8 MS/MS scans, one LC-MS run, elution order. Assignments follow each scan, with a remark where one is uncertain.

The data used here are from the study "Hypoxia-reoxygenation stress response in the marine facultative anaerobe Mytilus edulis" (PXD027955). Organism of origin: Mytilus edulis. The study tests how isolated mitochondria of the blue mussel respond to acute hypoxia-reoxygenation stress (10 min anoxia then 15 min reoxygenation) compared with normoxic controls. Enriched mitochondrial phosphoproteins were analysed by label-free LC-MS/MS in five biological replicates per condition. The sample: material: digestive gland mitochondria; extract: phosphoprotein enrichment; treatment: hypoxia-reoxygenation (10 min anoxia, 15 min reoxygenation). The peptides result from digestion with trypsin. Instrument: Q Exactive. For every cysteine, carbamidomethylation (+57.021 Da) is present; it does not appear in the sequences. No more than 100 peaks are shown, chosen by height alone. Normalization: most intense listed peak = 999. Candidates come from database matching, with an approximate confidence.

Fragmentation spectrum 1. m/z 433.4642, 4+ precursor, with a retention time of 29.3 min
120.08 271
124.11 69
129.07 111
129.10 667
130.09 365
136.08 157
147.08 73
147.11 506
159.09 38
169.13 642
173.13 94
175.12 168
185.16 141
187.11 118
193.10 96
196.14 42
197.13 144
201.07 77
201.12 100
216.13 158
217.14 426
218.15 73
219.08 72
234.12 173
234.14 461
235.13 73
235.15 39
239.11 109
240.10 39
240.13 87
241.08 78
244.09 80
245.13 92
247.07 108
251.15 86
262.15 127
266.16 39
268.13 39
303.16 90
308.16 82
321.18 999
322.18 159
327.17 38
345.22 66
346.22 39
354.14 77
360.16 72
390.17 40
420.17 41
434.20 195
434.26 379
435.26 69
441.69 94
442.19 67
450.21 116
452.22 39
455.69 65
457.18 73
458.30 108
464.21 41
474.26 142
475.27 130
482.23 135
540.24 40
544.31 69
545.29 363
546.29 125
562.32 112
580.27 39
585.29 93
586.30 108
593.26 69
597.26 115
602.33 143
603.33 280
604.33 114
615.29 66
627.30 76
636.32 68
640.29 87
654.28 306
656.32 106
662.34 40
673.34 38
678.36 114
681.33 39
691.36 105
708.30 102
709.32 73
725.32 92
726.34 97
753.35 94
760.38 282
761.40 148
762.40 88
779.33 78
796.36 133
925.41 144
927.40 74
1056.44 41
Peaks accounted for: y1 +K (147.11), y2 +S (234.14), y3 +S (321.18), y5 +QI (562.32), y6 +E (691.36), b2 +LM (245.13), b3 +D (360.16), y1-H2O (129.10), y1-NH3 (130.09), y2-H2O (216.13), y3-H2O (303.16), y5-H2O (544.31), y5-NH3 (545.29), y6-H2O (673.34), y11-NH3 2+ (627.30), b11-H2O 2+ (640.29), a2 (217.14), int(DTH) (354.14), int(DTHK) (482.23), y2 13C (235.15), y3 13C (322.18), y5-NH3 13C (546.29)
Possible sequences:
* LMDTHKDQAEQISSK [high]

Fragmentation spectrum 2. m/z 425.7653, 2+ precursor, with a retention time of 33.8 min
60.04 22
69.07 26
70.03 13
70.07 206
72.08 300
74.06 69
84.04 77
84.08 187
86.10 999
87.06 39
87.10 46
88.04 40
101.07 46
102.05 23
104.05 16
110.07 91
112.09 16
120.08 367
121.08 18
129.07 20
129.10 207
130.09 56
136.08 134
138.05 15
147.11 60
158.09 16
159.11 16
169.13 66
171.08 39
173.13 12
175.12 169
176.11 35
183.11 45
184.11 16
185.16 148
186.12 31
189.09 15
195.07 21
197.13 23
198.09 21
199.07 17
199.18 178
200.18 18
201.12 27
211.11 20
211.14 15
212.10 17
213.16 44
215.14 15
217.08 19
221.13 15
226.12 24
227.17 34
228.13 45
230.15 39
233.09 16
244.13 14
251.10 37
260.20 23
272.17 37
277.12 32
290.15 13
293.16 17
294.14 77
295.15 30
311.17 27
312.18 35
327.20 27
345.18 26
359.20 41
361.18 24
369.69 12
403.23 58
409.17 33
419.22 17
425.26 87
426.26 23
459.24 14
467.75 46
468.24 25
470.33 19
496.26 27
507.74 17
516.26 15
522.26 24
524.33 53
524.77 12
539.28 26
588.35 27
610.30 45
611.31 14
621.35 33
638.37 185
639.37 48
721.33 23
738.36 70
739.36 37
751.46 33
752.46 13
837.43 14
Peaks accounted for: y1 +R (175.12), y2 +H (312.18), y4 +VL (524.33), y5 +N (638.37), y6 +L (751.46), b2 +VL (213.16), b3 +N (327.20), y1-NH3 (158.09), y5-NH3 (621.35), a2 (185.16), imm. V (72.08), imm. L/I (86.10), imm. N (87.06), imm. H (110.07), imm. R-NH3 (112.09), imm. L/I 13C (87.10), y5 13C (639.37), y6 13C (752.46)
Possible sequences:
* VLNVLHR [low]

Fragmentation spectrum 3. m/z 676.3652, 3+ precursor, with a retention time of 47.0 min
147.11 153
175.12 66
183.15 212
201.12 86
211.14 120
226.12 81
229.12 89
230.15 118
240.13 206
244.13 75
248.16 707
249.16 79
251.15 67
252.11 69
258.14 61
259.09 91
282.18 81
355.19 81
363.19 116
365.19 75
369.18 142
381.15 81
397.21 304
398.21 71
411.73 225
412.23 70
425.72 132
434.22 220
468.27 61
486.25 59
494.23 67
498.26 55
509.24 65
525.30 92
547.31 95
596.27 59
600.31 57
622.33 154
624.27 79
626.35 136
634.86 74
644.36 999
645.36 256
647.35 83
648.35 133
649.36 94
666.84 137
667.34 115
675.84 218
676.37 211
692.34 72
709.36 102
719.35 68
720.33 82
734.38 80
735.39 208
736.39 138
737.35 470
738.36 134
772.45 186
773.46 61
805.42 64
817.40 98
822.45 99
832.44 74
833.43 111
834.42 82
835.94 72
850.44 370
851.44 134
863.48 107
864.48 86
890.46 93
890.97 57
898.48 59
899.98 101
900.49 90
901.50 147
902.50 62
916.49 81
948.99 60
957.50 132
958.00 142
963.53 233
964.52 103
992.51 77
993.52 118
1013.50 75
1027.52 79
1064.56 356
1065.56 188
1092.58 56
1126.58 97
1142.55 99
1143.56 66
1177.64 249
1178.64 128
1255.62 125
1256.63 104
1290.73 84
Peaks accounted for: no ion series assigned
Possible sequences: not identified

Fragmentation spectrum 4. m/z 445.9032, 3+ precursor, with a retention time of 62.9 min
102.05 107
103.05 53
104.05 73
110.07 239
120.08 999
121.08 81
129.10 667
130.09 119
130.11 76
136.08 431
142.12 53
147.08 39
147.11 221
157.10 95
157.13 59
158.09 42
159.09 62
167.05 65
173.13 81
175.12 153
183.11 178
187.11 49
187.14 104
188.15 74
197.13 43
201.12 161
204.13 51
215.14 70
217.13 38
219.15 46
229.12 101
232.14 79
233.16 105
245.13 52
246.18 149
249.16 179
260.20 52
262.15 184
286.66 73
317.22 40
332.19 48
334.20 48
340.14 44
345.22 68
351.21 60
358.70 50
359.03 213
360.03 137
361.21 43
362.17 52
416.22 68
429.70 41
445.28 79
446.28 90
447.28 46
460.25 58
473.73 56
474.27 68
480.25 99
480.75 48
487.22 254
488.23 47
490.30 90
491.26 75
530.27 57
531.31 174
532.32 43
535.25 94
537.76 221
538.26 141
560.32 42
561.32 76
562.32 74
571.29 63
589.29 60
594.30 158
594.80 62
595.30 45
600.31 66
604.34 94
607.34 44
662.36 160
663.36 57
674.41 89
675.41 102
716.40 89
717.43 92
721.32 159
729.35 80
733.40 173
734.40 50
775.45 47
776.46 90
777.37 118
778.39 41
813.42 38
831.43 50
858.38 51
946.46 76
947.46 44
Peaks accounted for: y1 +R (175.12), y2 +G (232.14), y7 (716.40), y7 2+ (358.70), y8 +D (831.43), y8 2+ (416.22), y9 +D (946.46), y9 2+ (473.73), y10 2+ +L (530.27), y1-NH3 (158.09), y8-H2O (813.42), a2 (249.16), imm. E (102.05), imm. Y (136.08), y9 13C (947.46)
Possible sequences:
* LYLDDGGKIEGR [high]
Probable co-eluting peptide: TGRGDIEFVDVK, 3+, precursor 445.90. Ions: y1 (147.11), y2 (246.18), y3 (361.21), b5 (487.22), b6 (600.31), y5 (607.34), b7 (729.35)

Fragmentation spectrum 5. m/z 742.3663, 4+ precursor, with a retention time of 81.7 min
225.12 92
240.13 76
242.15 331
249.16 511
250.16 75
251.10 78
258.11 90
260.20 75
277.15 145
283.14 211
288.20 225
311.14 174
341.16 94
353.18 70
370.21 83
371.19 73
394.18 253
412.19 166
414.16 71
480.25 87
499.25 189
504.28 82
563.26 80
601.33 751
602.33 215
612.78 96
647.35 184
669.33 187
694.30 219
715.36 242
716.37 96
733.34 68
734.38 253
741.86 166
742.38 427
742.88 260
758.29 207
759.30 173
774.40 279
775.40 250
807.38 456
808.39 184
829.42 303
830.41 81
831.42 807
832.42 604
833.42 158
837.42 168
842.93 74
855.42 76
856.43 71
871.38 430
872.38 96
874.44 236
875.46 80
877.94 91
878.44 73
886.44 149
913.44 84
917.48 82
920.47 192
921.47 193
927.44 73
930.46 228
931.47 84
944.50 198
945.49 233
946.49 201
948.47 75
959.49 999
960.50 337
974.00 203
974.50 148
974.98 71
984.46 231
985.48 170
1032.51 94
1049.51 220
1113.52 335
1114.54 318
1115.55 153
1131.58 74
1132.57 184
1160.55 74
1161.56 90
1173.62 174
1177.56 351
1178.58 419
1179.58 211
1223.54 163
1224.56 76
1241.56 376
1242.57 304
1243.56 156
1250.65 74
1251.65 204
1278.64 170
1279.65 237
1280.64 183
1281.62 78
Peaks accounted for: no ion series assigned
Possible sequences: unidentified

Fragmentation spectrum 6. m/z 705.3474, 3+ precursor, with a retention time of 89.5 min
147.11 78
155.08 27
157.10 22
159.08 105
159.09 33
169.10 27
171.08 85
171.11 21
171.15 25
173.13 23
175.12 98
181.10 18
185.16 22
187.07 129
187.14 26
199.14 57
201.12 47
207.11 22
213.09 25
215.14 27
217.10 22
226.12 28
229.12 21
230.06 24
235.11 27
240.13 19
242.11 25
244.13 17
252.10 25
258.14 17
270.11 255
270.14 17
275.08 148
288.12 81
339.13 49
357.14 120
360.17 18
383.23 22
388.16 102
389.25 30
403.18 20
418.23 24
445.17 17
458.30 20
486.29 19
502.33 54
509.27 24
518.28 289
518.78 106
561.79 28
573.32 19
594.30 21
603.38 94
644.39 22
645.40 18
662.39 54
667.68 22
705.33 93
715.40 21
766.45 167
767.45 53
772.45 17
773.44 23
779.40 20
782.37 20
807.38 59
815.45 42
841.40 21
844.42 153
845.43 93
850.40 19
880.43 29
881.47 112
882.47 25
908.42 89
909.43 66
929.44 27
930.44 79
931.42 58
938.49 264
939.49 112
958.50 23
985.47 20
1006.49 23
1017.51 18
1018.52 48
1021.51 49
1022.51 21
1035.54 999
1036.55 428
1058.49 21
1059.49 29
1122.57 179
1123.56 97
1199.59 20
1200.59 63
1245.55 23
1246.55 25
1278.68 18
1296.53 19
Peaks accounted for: no ion series assigned
Possible sequences: none found

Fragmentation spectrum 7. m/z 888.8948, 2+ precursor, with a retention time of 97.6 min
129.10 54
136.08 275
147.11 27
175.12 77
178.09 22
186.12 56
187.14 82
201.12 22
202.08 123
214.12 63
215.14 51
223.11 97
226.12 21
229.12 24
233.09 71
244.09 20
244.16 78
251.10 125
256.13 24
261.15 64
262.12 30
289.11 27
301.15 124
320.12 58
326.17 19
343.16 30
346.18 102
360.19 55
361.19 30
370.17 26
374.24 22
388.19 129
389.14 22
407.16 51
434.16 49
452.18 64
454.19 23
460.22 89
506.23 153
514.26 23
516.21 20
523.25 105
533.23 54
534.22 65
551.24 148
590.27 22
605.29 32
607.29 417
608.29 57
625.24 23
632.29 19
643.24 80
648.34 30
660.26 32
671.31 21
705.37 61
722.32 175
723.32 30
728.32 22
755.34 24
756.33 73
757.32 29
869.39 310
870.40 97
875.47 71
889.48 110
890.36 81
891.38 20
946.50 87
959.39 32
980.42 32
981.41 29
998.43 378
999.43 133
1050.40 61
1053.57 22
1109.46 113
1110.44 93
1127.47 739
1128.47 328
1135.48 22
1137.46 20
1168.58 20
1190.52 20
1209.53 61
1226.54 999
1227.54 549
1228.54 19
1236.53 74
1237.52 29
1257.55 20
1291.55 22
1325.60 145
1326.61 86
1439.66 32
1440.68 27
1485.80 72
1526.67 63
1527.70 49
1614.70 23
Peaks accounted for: no ion series assigned
Possible sequences: unassigned

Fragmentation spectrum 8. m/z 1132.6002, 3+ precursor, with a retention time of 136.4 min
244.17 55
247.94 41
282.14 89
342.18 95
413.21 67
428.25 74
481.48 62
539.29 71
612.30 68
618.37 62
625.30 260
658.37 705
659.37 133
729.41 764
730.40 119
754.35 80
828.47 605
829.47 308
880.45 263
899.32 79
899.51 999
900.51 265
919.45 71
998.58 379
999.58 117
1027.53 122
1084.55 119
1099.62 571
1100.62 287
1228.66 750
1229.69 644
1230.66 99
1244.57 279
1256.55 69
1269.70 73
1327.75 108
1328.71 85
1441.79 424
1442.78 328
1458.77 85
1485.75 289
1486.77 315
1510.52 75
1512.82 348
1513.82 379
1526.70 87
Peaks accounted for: no ion series assigned
Possible sequences: no peptide assigned